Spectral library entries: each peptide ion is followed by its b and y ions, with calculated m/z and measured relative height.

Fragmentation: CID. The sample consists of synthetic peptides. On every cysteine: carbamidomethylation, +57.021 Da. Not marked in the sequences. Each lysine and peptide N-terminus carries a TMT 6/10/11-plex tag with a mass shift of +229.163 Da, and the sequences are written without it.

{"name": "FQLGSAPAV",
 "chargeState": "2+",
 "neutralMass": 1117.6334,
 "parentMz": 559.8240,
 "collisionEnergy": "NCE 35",
 "peaks": [[833.47, 100, "b6+"], [286.18, 62, "y3+"], [501.27, 45, "y6+"], [762.43, 10, "b5+"], [357.21, 8, "y4+"], [505.30, 2, "b2+"], [614.35, 2, "y7+"], [1001.56, 2, "b8+"], [444.25, 1, "y5+"], [618.38, 1, "b3+"]]}

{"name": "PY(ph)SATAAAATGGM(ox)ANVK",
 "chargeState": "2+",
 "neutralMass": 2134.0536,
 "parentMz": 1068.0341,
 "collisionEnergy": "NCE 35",
 "peaks": [[971.44, 100, "b7+"], [1042.48, 94, "b8+"], [1113.52, 62, "b9+"], [1022.55, 59, "y8+"], [1093.59, 56, "y9+"], [921.50, 52, "y7+"], [1235.66, 48, "y11+"], [1164.62, 46, "y10+"], [376.28, 42, "y1+"], [900.41, 37, "b6+"], [660.42, 25, "y4+"], [1759.79, 24, "b16+"], [728.32, 23, "b4+"], [864.48, 22, "y6+"], [1306.70, 22, "y12+"], [1407.75, 21, "y13+"], [589.39, 18, "y3+"], [475.34, 16, "y2+"], [829.37, 16, "b5+"], [1328.61, 12, "b12+"], [807.46, 11, "y5+"], [1475.64, 11, "b13+"], [1660.72, 11, "b15+"], [570.25, 10, "b2+"], [1546.68, 9, "b14+"], [657.28, 8, "b3+"], [904.93, 8, "y16++"], [1214.57, 7, "b10+"], [1478.78, 7, "y14+"], [1565.82, 7, "y15+"], [1271.59, 6, "b11+"], [1808.85, 5, "y16+"], [582.82, 3, "y10++"], [783.41, 3, "y15++"], [704.38, 2, "y13++"], [739.90, 2, "y14++"], [511.78, 1, "y8++"], [618.33, 1, "y11++"]]}

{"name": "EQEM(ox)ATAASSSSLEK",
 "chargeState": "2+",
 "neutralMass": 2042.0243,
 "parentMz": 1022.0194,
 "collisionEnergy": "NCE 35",
 "peaks": [[966.53, 100, "y7+"], [1037.57, 76, "y8+"], [1108.60, 71, "y9+"], [616.31, 61, "b3+"], [1209.65, 55, "y10+"], [376.28, 53, "y1+"], [879.50, 53, "y6+"], [935.43, 42, "b6+"], [1077.51, 39, "b8+"], [792.47, 37, "y5+"], [1280.69, 37, "y11+"], [505.32, 34, "y2+"], [834.39, 34, "b5+"], [705.43, 32, "y4+"], [1667.76, 32, "b14+"], [359.21, 26, "b1+"], [1006.47, 26, "b7+"], [487.27, 24, "b2+"], [1427.72, 21, "y12+"], [618.40, 18, "y3+"], [763.35, 18, "b4+"], [1164.54, 18, "b9+"], [1538.72, 16, "b13+"], [1684.83, 13, "y14+"], [842.92, 11, "y14++"], [1338.60, 11, "b11+"], [1251.57, 8, "b10+"], [1556.77, 8, "y13+"], [605.33, 5, "y10++"], [1425.64, 5, "b12+"]]}

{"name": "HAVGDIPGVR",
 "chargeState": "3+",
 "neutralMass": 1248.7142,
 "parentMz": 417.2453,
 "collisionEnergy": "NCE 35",
 "peaks": [[355.20, 100, "b5++"], [428.26, 86, "y4+"], [214.63, 25, "y4++"], [713.39, 22, "y7+"], [709.38, 21, "b5+"], [438.27, 15, "b2+"], [269.17, 14, "b3++"], [537.33, 9, "b3+"], [367.23, 8, "b1+"], [822.47, 8, "b6+"], [331.21, 7, "y3+"], [541.35, 7, "y5+"], [297.68, 6, "b4++"], [175.12, 5, "y1+"], [538.31, 5, "b9++"], [406.73, 4, "y8++"], [219.64, 3, "b2++"], [656.37, 3, "y6+"], [271.18, 2, "y5++"], [357.20, 2, "y7++"], [442.25, 2, "y9++"], [460.26, 2, "b7++"], [594.36, 1, "b4+"]]}

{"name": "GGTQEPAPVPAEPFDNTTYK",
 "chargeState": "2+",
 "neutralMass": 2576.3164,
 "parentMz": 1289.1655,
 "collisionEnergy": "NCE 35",
 "peaks": [[1511.76, 100, "y11+"], [1066.57, 83, "b9+"], [1214.63, 80, "y8+"], [702.36, 57, "b5+"], [855.48, 49, "y5+"], [1875.97, 47, "y15+"], [1363.71, 39, "b12+"], [870.45, 31, "b7+"], [1707.88, 27, "y13+"], [1722.85, 27, "b15+"], [1067.04, 23, "y17++"], [1234.66, 19, "b11+"], [573.32, 12, "b4+"], [799.41, 8, "b6+"], [970.50, 8, "y6+"], [539.34, 7, "y2+"], [1343.67, 7, "y9+"], [967.50, 6, "b8+"], [1607.83, 5, "b14+"], [640.39, 4, "y3+"], [741.43, 4, "y4+"], [1610.83, 4, "y12+"], [1778.92, 4, "y14+"], [445.26, 3, "b3+"], [756.38, 3, "y11++"], [1414.71, 3, "y10+"], [1836.90, 3, "b16+"], [376.28, 2, "y1+"], [854.44, 2, "y13++"], [889.96, 2, "y14++"], [1937.94, 2, "b17+"], [1117.57, 1, "y7+"]]}

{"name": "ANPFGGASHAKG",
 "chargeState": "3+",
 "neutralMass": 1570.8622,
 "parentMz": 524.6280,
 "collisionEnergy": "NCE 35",
 "peaks": [[504.33, 100, "y3+"], [433.30, 61, "y2+"], [321.20, 48, "y4++"], [931.48, 35, "b8+"], [641.39, 31, "y4+"], [534.77, 30, "b9++"], [415.25, 29, "b2+"], [570.29, 29, "b10++"], [844.45, 27, "b7+"], [364.72, 24, "y5++"], [913.51, 22, "y8+"], [773.41, 19, "b6+"], [457.26, 16, "y8++"], [728.43, 16, "y5+"], [659.37, 12, "b4+"], [716.39, 10, "b5+"], [512.30, 9, "b3+"], [428.75, 8, "y7++"], [579.32, 7, "y10++"], [400.23, 6, "y6++"], [636.34, 6, "y11++"], [301.21, 3, "b1+"], [799.46, 2, "y6+"], [856.48, 2, "y7+"]]}

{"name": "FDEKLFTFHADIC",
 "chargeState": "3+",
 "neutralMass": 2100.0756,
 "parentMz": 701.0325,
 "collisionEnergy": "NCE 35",
 "peaks": [[743.92, 100, "b8++"], [905.48, 67, "b11++"], [812.45, 50, "b9++"], [670.39, 28, "b7++"], [847.97, 28, "b10++"], [962.02, 22, "b12++"], [492.27, 17, "b2+"], [619.86, 17, "b6++"], [546.33, 11, "b5++"], [615.26, 11, "y5+"], [805.42, 11, "y11++"], [292.13, 6, "y2+"], [489.79, 6, "b4++"]]}

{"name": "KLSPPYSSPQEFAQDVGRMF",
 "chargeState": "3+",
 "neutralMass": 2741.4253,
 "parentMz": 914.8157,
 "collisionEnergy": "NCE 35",
 "peaks": [[978.45, 100, "y17++"], [609.32, 73, "y5+"], [787.54, 71, "b3+"], [772.45, 54, "b10++"], [1067.56, 51, "b15++"], [836.97, 48, "b11++"], [1424.66, 47, "y12+"], [1070.51, 41, "y9+"], [1318.78, 40, "b8+"], [946.02, 34, "b13++"], [659.89, 31, "b8++"], [923.44, 31, "y8+"], [616.38, 27, "b7++"], [572.86, 25, "b6++"], [1199.55, 25, "y10+"], [394.28, 24, "b3++"], [510.25, 24, "y4+"], [724.34, 24, "y6+"], [852.40, 24, "y7+"], [1010.05, 22, "b14++"], [712.84, 20, "y12++"], [700.51, 19, "b2+"], [587.43, 18, "b1+"], [1117.10, 18, "b16++"], [1144.71, 18, "b6+"], [1231.75, 18, "b7+"], [1145.61, 14, "b17++"], [1598.73, 12, "y14+"], [1511.69, 10, "y13+"], [1223.66, 7, "b18++"], [1327.61, 7, "y11+"], [350.76, 6, "b2++"], [1955.90, 6, "y17+"], [708.42, 5, "b9++"], [1672.93, 5, "b11+"], [1858.84, 5, "y16+"], [442.80, 4, "b4++"], [756.35, 4, "y13++"], [799.87, 4, "y14++"], [294.22, 3, "b1++"], [453.23, 3, "y3+"], [462.22, 3, "y8++"], [491.33, 3, "b5++"], [884.60, 3, "b4+"], [929.93, 3, "y16++"], [1289.18, 3, "b19++"], [535.76, 2, "y9++"], [664.31, 2, "y11++"], [881.40, 2, "y15++"], [1761.79, 2, "y15+"], [297.13, 1, "y2+"], [981.65, 1, "b5+"], [1021.97, 1, "y18++"], [1543.89, 1, "b10+"]]}

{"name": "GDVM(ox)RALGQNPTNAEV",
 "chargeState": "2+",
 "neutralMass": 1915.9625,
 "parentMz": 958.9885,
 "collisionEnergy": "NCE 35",
 "peaks": [[900.45, 100, "b15++"], [804.42, 70, "b5+"], [402.22, 40, "b2+"], [630.31, 30, "y6+"], [800.41, 30, "b13++"], [835.93, 20, "b14++"], [1287.67, 20, "b10+"], [644.34, 10, "b10++"], [744.35, 10, "y7+"], [929.43, 10, "y9+"], [988.54, 10, "b7+"], [1173.62, 10, "b9+"], [1515.76, 10, "y14+"]]}

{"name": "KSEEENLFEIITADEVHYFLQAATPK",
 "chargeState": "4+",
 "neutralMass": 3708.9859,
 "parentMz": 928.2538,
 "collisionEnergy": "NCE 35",
 "peaks": [[473.33, 100, "y2+"], [645.41, 56, "y4+"], [574.38, 41, "y3+"], [839.46, 41, "b10++"], [1433.75, 34, "b20++"], [782.92, 32, "b9++"], [896.00, 27, "b11++"], [1104.66, 27, "y8+"], [1153.61, 27, "b16++"], [1377.21, 24, "b19++"], [716.45, 22, "y5+"], [376.28, 20, "y1+"], [1039.56, 20, "b14++"], [946.52, 17, "b12++"], [718.40, 15, "b8++"], [844.51, 15, "y6+"], [909.98, 15, "y14++"], [1017.05, 15, "y16++"], [588.32, 10, "b6++"], [957.59, 10, "y7+"], [1104.08, 10, "b15++"], [960.51, 7, "y15++"], [1267.72, 7, "y9+"], [1303.67, 7, "b18++"], [808.10, 5, "y19+++"], [845.79, 5, "y20+++"], [874.46, 5, "y13++"], [918.47, 5, "b19+++"], [982.04, 5, "b13++"], [1079.90, 5, "b24+++"], [1211.65, 5, "y19++"], [1497.78, 5, "b21++"], [1533.30, 5, "b22++"], [466.78, 2, "b4++"], [531.30, 2, "b5++"], [752.43, 2, "y11++"], [816.95, 2, "y12++"], [956.17, 2, "b20+++"], [1041.86, 2, "y25+++"], [1138.11, 2, "y18++"], [1175.63, 2, "b6+"], [1222.14, 2, "b17++"], [1568.82, 2, "b23++"]]}